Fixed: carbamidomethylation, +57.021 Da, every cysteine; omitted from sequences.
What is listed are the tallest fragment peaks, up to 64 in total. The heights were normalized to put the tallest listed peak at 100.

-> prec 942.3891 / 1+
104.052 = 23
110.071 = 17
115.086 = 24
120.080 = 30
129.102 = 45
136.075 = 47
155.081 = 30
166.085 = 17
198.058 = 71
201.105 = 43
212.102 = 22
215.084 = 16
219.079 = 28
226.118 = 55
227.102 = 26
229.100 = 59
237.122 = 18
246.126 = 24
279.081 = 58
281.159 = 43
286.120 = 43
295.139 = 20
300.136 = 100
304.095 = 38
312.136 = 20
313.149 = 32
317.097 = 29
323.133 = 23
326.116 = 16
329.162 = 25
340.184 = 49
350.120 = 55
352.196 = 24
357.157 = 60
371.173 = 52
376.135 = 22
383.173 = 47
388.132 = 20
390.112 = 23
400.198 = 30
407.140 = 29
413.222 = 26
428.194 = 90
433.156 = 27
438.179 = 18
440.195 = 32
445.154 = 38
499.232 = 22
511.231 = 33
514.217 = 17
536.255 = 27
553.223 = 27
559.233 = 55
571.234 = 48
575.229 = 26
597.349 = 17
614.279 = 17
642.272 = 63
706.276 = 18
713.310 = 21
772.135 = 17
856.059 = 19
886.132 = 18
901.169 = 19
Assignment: MM[Oxidation]AGPMAAF
Reliability: 0.75
Could also be: M[Oxidation]MAGPMAAF, probability 0.10
Labelled peaks (first sequence): 104.052 is immonium M, 120.080 is immonium F, 166.085 is y1, 215.084 is b2-CH4SO, 237.122 is y2, 279.081 is b2, 286.120 is b3-CH4SO, 350.120 is b3, 407.140 is b4, 440.195 is b5-CH4SO, 536.255 is y5, 571.234 is b6-CH4SO, 642.272 is b7-CH4SO, 706.276 is b7, 713.310 is b8-CH4SO

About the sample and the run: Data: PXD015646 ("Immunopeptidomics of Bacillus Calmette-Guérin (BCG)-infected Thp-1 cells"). Experimental condition: organism: Homo sapiens infected with Mycobacterium bovis BCG; strain: THP-1; material: macrophage-like cells (PMA-differentiated); treatment: infection with BCG-GFP; extract: HLA class I-bound peptides (W6/32 immunoprecipitation); fraction: pooled odd HPLC fractions. Digestion: none; peptides measured without protease treatment. Spectrometer: Orbitrap Fusion Lumos.